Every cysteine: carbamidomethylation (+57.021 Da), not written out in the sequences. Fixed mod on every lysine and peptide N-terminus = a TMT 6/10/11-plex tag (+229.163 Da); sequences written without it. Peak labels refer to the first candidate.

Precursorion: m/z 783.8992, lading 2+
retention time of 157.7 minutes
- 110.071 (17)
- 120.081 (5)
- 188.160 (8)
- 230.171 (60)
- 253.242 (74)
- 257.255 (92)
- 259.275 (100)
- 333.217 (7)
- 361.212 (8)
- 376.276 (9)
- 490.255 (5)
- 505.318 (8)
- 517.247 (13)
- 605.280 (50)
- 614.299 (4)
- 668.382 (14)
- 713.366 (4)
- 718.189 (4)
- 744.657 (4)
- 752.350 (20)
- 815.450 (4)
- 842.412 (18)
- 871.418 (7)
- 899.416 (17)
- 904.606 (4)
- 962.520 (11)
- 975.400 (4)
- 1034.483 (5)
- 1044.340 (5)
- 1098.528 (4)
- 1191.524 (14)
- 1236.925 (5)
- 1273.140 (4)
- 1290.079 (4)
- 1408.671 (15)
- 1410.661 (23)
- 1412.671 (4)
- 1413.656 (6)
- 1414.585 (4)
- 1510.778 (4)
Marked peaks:
* 120.081 = imm F
* 230.171 = whole tag
* 333.217 = a1
* 361.212 = b1
* 376.276 = y1
* 490.255 = b2
* 505.318 = y2
* 605.280 = b3
* 668.382 = y3
* 752.350 = b4
* 815.450 = y4
* 871.418 = a5
* 899.416 = b5
* 962.520 = y5
* 1191.524 = b7
Peptide: MEDFFYEK (very high)
PTMs: only the fixed ones | Explained intensity: 36% | Bond coverage: 7 of 7 | Observed mass: 1565.784 Da | Order not fixed by the main ion series: none

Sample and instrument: Biological source: Mytilus galloprovincialis. Sample details: run type: fraction series; material: gills; mixed conditions: control, solvent control (acetone) and TDCPP 10 µg/L at 7 and 28 days; extract: high pH reversed-phase peptide fraction; fraction: fraction 4. Enzyme: trypsin. MS/MS acquired on LTQ Orbitrap Elite.